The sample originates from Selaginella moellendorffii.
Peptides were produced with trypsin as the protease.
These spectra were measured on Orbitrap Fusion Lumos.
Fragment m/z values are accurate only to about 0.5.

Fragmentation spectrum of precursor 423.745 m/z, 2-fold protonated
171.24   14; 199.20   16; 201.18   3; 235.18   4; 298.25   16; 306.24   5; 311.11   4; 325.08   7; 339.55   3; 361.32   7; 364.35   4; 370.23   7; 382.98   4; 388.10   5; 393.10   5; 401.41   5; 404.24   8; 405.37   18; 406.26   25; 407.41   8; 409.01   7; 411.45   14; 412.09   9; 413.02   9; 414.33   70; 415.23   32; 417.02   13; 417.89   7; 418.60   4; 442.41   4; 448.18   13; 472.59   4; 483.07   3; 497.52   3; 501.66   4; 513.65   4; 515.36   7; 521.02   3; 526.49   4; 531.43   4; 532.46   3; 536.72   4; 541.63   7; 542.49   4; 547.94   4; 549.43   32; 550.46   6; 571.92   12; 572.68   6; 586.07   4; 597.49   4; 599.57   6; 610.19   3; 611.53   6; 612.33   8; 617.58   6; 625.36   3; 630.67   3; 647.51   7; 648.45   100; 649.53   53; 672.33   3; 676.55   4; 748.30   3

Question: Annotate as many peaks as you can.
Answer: y5 648.45, prec-H2O(2+) 414.33, y5 13C 649.53, y4 549.43, b3 298.25, b2 199.20, a2 171.24, y3 448.18, y4 13C 550.46, b6 672.33

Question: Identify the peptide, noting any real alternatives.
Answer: VVVTWSR, probability 0.90

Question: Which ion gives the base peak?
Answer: The m/z 648.45 peak is y5, meaning the last 5 residues (VTWSR), charge 1+.

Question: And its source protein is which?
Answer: Small ribosomal subunit protein uS19c (SELMODRAFT_137793, D8TEA8), residues 37 to 43 (shared; other genes: 1).

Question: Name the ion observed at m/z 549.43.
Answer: The signal at m/z 549.43 is annotated y4: the last 4 residues (TWSR), charge 1+.